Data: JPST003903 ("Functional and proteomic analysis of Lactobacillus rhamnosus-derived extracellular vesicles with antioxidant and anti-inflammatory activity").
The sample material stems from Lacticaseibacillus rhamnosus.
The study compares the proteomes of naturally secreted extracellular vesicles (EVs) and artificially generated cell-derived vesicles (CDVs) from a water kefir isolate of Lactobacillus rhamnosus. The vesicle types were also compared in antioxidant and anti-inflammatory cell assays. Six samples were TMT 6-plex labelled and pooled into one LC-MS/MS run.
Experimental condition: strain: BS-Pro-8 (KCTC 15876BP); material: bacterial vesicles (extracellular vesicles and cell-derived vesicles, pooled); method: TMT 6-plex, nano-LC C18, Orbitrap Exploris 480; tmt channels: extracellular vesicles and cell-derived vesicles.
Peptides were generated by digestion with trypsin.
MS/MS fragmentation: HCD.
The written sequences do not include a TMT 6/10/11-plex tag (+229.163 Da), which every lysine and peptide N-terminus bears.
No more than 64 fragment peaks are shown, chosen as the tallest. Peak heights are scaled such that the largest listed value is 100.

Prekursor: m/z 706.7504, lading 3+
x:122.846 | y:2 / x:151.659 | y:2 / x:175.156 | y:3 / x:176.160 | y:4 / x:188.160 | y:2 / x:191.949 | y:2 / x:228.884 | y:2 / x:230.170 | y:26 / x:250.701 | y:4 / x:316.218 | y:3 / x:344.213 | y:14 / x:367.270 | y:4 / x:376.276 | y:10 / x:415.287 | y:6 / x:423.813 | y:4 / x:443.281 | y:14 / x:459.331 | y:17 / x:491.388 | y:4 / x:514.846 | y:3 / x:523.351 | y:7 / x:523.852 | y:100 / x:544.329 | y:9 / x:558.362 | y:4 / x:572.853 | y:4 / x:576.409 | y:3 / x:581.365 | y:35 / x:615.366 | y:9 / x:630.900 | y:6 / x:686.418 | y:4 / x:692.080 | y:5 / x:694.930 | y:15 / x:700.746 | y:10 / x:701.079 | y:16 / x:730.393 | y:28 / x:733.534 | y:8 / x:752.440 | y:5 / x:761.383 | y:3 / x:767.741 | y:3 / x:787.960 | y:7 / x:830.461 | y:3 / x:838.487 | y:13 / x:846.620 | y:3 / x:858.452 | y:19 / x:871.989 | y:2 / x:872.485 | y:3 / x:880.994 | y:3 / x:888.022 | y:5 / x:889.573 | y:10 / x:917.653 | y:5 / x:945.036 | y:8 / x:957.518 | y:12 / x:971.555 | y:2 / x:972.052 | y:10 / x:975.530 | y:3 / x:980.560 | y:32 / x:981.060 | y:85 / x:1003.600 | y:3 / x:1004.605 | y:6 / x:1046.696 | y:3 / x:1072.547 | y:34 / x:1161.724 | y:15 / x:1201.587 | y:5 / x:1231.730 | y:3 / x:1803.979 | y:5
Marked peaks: y1 +K (376.276); y2 +K (733.534); y2(2+) (367.270); y3 +I (846.620); y3(2+) (423.813); b1 +N (344.213); a1 (316.218); intact tag (230.170)
Putative IDs:
1) NERTPDQDSIKK, probability 0.90
Modified residues: only the fixed ones; Formula: C82[13C]12H159N22[15N]3O29; Calculated monoisotopic mass: 2117.2049 Da; Precursor error: +11.5 ppm; Matched intensity: 10%; Cleavages seen: 4 of 11; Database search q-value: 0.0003; Neutral mass: 2117.229 Da; Order taken from the database: E2-S9